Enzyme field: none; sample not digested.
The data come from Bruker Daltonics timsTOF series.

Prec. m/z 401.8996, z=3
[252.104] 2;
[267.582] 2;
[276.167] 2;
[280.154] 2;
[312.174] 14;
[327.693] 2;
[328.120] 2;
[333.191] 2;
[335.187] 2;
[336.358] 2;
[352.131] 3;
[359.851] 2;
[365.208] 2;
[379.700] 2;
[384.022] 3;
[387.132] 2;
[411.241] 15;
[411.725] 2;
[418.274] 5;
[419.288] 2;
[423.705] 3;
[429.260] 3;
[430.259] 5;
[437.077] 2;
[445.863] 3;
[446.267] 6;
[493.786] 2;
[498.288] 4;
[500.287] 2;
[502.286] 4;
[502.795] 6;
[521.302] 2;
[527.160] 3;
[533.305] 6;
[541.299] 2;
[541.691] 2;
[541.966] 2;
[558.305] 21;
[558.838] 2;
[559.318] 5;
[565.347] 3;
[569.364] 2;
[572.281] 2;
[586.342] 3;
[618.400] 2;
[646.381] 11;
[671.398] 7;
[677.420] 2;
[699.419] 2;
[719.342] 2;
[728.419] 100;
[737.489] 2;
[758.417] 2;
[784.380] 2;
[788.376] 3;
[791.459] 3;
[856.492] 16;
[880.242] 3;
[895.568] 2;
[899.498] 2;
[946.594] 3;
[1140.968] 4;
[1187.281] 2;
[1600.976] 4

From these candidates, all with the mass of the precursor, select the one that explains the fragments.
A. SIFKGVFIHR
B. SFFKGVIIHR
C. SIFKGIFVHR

Option C, SIFKGIFVHR. The b and y ion matches total 7 for A, 2 for B and 10 for C.

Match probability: 0.99
Annotation:
728.419	y6
558.305	y4
856.492	y7
411.241	y3
312.174	y2
646.381	b6
671.398	y5
533.305	b5
446.267	internal-IFKG
559.318	y4 isotope
502.286	y8²⁺
541.299	y4-NH3
327.693	y5-NH3²⁺
276.167	internal-FK
493.786	y8-NH3²⁺
558.838	y9²⁺
333.191	internal-FKG